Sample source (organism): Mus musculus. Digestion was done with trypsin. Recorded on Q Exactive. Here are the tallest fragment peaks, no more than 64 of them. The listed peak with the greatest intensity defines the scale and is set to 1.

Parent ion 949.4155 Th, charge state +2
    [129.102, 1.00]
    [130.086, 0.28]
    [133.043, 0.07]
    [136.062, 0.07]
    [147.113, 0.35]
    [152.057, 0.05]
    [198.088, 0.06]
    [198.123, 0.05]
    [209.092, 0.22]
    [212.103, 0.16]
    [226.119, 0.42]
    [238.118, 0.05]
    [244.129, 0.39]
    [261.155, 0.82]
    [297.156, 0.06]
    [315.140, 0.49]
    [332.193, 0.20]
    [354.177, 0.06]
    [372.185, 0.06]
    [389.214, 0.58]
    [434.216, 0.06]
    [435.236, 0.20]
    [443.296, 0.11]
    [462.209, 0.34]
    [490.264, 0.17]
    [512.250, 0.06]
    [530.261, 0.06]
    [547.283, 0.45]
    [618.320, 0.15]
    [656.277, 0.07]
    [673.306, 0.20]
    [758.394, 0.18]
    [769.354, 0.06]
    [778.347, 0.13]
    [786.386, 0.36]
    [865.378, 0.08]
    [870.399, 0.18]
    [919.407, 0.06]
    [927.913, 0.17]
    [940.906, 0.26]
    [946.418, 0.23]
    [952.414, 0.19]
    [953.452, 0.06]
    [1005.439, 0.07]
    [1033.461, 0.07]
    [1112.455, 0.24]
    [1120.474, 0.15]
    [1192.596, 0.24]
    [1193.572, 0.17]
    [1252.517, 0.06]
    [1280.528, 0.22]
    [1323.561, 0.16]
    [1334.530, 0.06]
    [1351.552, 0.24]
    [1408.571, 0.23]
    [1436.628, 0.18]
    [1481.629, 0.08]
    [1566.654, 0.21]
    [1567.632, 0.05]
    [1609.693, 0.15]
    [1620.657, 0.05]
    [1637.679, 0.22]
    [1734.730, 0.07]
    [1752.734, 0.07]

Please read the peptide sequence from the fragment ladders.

A precursor at m/z 949.4155 with charge 2+ means a neutral mass of 1896.816 Da.

y series read C-terminus first; origin at water plus a proton (19.018):
y1 147.113: +128.095 = K
y2 261.155: +114.042 = N
y3 332.193: +71.038 = A
y4 389.214: +57.021 = G
y5 490.264: +101.050 = T
y6 547.283: +57.019 = G
y7 618.320: +71.037 = A
y8 778.347: +160.027 = C(+57.02)
y9 865.378: +87.031 = S
y10 952.414: +87.036 = S
y11 1112.455: +160.041 = C(+57.02)
y ion 1436.628: +324.173 = a gap, not read here
From the last y ion to the whole peptide (MH+): 461.20 = a gap, not read here

b ions, from the N-terminus, starting at a proton (1.007):
b2 315.140: +314.133 = tentatively Q + W, order unknown
b3 462.209: +147.069 = F
b5 673.306: +211.097 = tentatively N + P, order unknown
b6 786.386: +113.080 = L/I
b7 946.418: +160.032 = C(+57.02)
b8 1033.461: +87.043 = S
b9 1120.474: +87.013 = S
b11 1351.552: +231.078 = tentatively A + C(+57.02), order unknown
b12 1408.571: +57.019 = G
b14 1566.654: +158.083 = tentatively A + S, or G + T, order unknown
b15 1637.679: +71.025 = A
From the last b ion to the whole peptide (MH+, less water): 242.13 = tentatively E + L/I, or K + N, order unknown

Sequence with mass gaps: <314.133>F<211.097>LC(cam)SSC(cam)AGTGANK. Leu and Ile weigh the same, so both are written L.

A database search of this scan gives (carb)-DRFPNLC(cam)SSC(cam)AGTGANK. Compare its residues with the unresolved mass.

- (carb)-DR: calculated 314.134, observed 314.133
- PN: calculated 211.096, observed 211.097
Calculated mass 1896.821 Da; observed 1896.816 Da.

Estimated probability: 90%
Assignments: 147.113 (y1) | 261.155 (y2) | 332.193 (y3) | 389.214 (y4) | 490.264 (y5) | 547.283 (y6) | 618.320 (y7) | 778.347 (y8) | 865.378 (y9) | 952.414 (y10) | 1112.455 (y11) | 1436.628 (y14) | 870.399 (y16 2+) | 315.140 (b2) | 462.209 (b3) | 673.306 (b5) | 786.386 (b6) | 946.418 (b7) | 1033.461 (b8) | 1120.474 (b9) | 1351.552 (b11) | 1408.571 (b12) | 1566.654 (b14) | 1637.679 (b15) | 129.102 (y1-H2O) | 130.086 (y1-NH3) | 244.129 (y2-NH3) | 372.185 (y4-NH3) | 530.261 (y6-NH3) | 656.277 (b5-NH3) | 769.354 (b6-NH3) | 1334.530 (b11-NH3) | 1620.657 (b15-NH3) | 434.216 (a3) | 758.394 (a6) | 1323.561 (a11) | 1609.693 (a15) | 940.906 (prec-NH3 2+) | 212.103 (int. PN) | 133.043 (Imm-C(cam))